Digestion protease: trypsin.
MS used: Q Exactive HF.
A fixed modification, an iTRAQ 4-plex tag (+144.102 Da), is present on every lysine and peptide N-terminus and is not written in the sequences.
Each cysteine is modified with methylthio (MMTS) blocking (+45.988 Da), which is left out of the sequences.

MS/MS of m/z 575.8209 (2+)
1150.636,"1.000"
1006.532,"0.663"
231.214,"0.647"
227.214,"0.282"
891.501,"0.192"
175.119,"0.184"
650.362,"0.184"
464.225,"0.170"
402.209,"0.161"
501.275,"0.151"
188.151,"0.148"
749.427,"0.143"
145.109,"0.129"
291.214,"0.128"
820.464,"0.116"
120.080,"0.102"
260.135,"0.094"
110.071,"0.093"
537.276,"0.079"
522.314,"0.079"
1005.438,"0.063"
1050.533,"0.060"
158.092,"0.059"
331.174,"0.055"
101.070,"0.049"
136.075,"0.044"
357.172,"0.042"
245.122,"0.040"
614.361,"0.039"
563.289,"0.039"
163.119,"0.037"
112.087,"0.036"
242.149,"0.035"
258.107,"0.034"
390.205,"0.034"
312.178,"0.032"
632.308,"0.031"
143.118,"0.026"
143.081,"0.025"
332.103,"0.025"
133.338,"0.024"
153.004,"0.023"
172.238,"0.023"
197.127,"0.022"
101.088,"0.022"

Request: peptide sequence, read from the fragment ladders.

The precursor sits at m/z 575.8209 with charge 2+, so the neutral mass is 1149.627 Da.

We read the y series from the C-terminus, starting from water plus a proton (19.018):
y1 175.119: +156.101 = R
y3 390.205: +215.086 = a gap that may be N + T, or Q + S (this step gives no order)
y4 537.276: +147.071 = F
y5 650.362: +113.086 = L/I
y6 749.427: +99.065 = V
y7 820.464: +71.037 = A
y8 891.501: +71.037 = A
From the final y ion to the full peptide (MH+): 259.13 = D with the terminal +144.10

b-ion ladder, read starting at the N-terminus, from a single proton (1.007):
b1 260.135: +259.128 = D with the terminal +144.10
b2 331.174: +71.039 = A
b3 402.209: +71.035 = A
b4 501.275: +99.066 = V
b5 614.361: +113.086 = L/I

The steps fix DAAVLF<gap 215.086>R, where a mass stands for residues that they leave open. Read L as L or I.

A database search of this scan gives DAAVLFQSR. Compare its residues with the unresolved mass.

Gap 215.086 -> QS (215.091)
The whole peptide comes to 1149.626 Da, against 1149.627 measured.

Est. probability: 99%
Assigned peaks: y1 = 175.119 | y3 = 390.205 | y4 = 537.276 | y5 = 650.362 | y6 = 749.427 | y7 = 820.464 | y8 = 891.501 | b1 = 260.135 | b2 = 331.174 | b3 = 402.209 | b4 = 501.275 | b5 = 614.361 | y1-NH3 = 158.092 | y2-NH3 = 245.122 | prec = 1150.636 | internal AAV = 242.149 | imm Q = 101.070 | imm R-NH3 = 112.087 | imm F = 120.080 | whole tag = 145.109